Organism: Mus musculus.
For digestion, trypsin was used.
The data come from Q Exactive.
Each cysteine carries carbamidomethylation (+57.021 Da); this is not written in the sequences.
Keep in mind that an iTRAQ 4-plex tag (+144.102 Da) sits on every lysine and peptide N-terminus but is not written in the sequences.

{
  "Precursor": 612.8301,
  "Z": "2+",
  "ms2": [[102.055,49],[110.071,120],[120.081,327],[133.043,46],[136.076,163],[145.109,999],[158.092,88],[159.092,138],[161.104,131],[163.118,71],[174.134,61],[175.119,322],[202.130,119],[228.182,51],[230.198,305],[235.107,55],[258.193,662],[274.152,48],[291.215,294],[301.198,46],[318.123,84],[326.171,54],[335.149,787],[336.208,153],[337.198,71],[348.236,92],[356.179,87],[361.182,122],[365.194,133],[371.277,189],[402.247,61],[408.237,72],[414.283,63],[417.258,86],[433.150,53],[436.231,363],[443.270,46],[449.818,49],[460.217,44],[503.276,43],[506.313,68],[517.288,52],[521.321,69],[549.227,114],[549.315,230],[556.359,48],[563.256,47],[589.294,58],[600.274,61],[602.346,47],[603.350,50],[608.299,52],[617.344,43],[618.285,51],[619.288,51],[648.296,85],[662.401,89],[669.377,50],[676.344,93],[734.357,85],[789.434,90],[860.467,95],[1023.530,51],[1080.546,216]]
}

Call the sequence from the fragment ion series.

The precursor at m/z 612.8301 with charge 2+ has a neutral mass of 1223.646 Da.

In the y series, reading runs from the C-terminus and begins at water plus a proton (19.018):
y1 175.119: +156.101 = R
y2 335.149: +160.030 = C(+57.02)
y4 563.256: +228.107 = a gap, perhaps D + L/I, or E + V, or M + P
y5 676.344: +113.088 = L/I
y6 789.434: +113.090 = L/I
y7 860.467: +71.033 = A
y8 1023.530: +163.063 = Y
Subtracting the last y ion from MH+: 201.12 = G with the terminal +144.10

The b ladder begins at 1.007 (a proton) and is read from the N-terminus:
b1 202.130: +201.123 = G with the terminal +144.10
b2 365.194: +163.064 = Y
b3 436.231: +71.037 = A
b4 549.315: +113.084 = L/I
b5 662.401: +113.086 = L/I

These steps get as far as GYALL(228.107 Da)CR, leaving the gaps open. Read L as L or I.

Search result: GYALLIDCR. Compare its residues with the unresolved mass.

ID weighs 228.111, for the gap of 228.107.
The peptide's calculated mass is 1223.645 Da.

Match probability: 99%
Peak assignments:
| m/z | ion |
|---|---|
| 175.119 | y1+ |
| 335.149 | y2+ |
| 563.256 | y4+ |
| 676.344 | y5+ |
| 789.434 | y6+ |
| 860.467 | y7+ |
| 1023.530 | y8+ |
| 202.130 | b1+ |
| 365.194 | b2+ |
| 436.231 | b3+ |
| 549.315 | b4+ |
| 662.401 | b5+ |
| 158.092 | y1-NH3+ |
| 318.123 | y2-NH3+ |
| 433.150 | y3-NH3+ |
| 174.134 | a1+ |
| 337.198 | a2+ |
| 408.237 | a3+ |
| 521.321 | a4+ |
| 133.043 | C(cam) immonium |
| 136.076 | Y immonium |
| 145.109 | tag ion |